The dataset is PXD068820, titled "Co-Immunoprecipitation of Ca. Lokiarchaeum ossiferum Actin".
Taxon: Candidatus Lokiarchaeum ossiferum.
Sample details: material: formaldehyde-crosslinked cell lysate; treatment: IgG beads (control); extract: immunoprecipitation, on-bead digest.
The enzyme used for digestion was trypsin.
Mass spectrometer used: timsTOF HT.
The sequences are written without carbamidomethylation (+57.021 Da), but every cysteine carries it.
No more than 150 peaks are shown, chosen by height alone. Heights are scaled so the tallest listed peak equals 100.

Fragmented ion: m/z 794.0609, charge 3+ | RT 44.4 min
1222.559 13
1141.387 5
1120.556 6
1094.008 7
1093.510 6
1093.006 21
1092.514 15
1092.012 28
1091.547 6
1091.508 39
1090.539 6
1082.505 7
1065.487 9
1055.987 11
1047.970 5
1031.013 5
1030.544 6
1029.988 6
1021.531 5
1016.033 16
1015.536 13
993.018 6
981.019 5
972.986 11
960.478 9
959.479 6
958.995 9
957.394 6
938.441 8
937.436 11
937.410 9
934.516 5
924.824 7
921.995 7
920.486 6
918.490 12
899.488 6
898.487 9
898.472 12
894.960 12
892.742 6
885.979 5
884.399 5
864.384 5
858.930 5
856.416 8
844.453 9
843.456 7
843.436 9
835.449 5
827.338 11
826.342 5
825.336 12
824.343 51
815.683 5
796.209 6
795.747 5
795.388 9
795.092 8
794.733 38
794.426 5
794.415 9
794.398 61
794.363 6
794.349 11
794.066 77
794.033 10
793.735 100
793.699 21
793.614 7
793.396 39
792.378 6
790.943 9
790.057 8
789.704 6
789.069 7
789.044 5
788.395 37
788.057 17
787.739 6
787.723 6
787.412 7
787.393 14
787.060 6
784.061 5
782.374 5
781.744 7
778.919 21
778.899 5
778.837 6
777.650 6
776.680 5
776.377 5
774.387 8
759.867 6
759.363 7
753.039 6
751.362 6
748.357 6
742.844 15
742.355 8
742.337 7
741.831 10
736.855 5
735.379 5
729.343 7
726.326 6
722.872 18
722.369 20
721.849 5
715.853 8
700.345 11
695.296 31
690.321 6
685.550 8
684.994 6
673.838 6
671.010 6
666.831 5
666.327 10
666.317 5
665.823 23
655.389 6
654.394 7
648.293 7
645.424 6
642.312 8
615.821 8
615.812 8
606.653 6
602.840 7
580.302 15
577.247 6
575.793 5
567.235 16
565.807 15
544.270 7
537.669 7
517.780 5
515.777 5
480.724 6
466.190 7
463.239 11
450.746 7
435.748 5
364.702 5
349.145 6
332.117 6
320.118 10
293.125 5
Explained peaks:
* 824.343 = y6
* 1091.508 = y18(2+)
* 788.395 = precursor-H2O(3+)+i
* 695.296 = y5
* 1092.012 = y18(2+)+i
* 665.823 = b12(2+)
* 1093.006 = y18(2+)+3i
* 778.919 = b14(2+)
* 722.369 = b13(2+)
* 722.872 = b13(2+)+i
* 788.057 = precursor-H2O(3+)
* 567.235 = y4
* 1092.514 = y18(2+)+2i
* 1222.559 = y10
* 898.472 = b16-H2O(2+)
* 1055.987 = y17(2+)
* 666.327 = b12(2+)+i
* 741.831 = y12(2+)
* 937.410 = y7
* 843.436 = b15(2+)
* 898.487 = b8
* 654.394 = b6
* 1082.505 = y18-H2O(2+)
* 742.337 = y12(2+)+i
* 466.190 = y3
* 899.488 = b8+i
* 666.831 = b12(2+)+2i
Top hit: VVAVREPM[Oxidation]PYGDLIEQTCMR
Posterior probability: 99%
PTMs: oxidation on M8 | Elemental formula: C101H166N28O32S3 | Monoisotopic mass: 2379.1385 Da | Intensity explained: 28% | Source protein: GTPase (NEF87_004676, A0ABY6I0P9) | Location: 158-177 | Species: Candidatus Lokiarchaeum | Neutral mass: 2379.161 Da